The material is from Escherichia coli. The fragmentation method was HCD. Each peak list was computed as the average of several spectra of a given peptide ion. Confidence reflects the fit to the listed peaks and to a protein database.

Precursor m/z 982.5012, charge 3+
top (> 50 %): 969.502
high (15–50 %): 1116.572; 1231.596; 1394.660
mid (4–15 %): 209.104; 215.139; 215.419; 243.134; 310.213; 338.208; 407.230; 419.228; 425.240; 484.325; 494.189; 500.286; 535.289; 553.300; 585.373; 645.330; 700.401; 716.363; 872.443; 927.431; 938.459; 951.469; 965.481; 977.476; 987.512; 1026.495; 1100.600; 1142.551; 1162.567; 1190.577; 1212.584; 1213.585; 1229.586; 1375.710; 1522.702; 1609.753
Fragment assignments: 419.228 -> y4, 938.459 -> y9, 1142.551 -> y11, 1229.586 -> y12, 500.286 -> y5-H2O, 1212.584 -> y12-NH3, 977.476 -> y19-NH3++, 1026.495 -> y20-H2O++, 1213.585 -> y12-NH3 M+1
What it could be:
1. GTFVQSQKVEN(+0.98)ALLTVSGFTDFGVSQGK, probability 0.60